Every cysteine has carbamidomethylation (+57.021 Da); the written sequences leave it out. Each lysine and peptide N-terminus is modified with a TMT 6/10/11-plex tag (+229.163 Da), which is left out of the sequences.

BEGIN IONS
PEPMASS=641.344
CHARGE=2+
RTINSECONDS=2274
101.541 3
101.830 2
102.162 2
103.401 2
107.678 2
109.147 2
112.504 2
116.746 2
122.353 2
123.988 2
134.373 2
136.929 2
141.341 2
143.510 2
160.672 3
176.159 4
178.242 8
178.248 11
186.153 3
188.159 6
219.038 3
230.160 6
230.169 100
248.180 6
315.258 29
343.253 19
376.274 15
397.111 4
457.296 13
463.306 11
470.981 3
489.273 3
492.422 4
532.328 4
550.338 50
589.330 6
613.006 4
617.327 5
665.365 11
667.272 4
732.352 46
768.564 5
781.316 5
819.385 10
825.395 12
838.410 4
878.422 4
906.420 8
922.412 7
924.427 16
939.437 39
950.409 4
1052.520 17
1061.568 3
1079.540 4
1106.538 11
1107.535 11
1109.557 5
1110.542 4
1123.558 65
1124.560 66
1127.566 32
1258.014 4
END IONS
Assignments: 376.274 = y1 | 463.306 = y2 | 550.338 = y3 | 665.365 = y4 | 825.395 = y5 | 939.437 = y6 | 343.253 = b1 | 457.296 = b2 | 617.327 = b3 | 732.352 = b4 | 819.385 = b5 | 906.420 = b6 | 532.328 = y3-H2O | 922.412 = y6-NH3 | 315.258 = a1 | 589.330 = a3 | 878.422 = a6 | 230.169 = cleaved tag
Top candidate: INCN(+0.98)SSK - 0.99
PTMs: deamidation on N4; Formula: C47[13C]8H94N12[15N]2O18S; Monoisotopic mass: 1280.6800 Da; Intensity explained: 52%; Bonds covered: 6 of 6

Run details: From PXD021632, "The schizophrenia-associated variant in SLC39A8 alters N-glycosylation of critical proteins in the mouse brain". Conditions of this sample: organism: Mus musculus; material: cerebral cortex; time: adult; extract: N-glycopeptides (HILIC and multi-lectin enrichment, PNGase F deglycosylated); fraction: 8. Protein digestion was performed with trypsin. Instrument = Orbitrap Fusion Lumos; fragmentation = HCD.